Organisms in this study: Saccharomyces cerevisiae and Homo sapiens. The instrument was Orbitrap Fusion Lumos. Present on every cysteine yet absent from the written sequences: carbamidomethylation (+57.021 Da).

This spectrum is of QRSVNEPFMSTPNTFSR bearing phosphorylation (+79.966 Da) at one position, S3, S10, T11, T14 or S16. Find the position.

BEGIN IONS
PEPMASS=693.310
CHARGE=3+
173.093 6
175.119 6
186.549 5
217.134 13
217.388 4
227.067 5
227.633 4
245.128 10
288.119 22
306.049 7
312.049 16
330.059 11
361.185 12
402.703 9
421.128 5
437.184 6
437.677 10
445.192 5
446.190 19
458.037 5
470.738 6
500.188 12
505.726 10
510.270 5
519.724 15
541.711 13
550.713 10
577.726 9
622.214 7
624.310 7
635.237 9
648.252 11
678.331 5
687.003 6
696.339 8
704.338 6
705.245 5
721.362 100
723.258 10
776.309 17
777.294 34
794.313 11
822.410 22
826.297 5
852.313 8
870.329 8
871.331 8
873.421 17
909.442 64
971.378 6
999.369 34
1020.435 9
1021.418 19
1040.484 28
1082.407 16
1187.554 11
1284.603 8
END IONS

The site turns out to be S3: QRS[+79.9663]VNEPFMSTPNTFSR. Placement on S3 fits b7++ at 446.190, y8 at 909.442 and y9 at 1040.484; placement on S10 does not. There is a fit between y7 at 822.410, y8 at 909.442 and y9 at 1040.484 and S3, and none between y7 at 822.410, y8 at 909.442 and y9 at 1040.484 and T11. Looking at y6 at 721.362, y8 at 909.442 and y9 at 1040.484, the match is with S3, not with T14.

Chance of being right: 99%
Annotation:
- y1, 175.119
- y4, 510.270
- y5, 624.310
- y6, 721.362
- y6++, 361.185
- y7, 822.410
- y8, 909.442
- y9, 1040.484
- y10, 1187.554
- y11, 1284.603
- b6, 794.313
- b7++, 446.190
- b8++, 519.724
- y6-NH3, 704.338
- y7-H2O++, 402.703
- b5-NH3, 648.252
- b6-H3PO4, 696.339
- b6-H2O, 776.309
- b6-NH3, 777.294
- b7-H2O++, 437.184
- b7-NH3++, 437.677
- b8-H2O, 1020.435
- b8-NH3, 1021.418
- b8-H3PO4++, 470.738
- internal PF-CO, 217.134
- internal PF, 245.128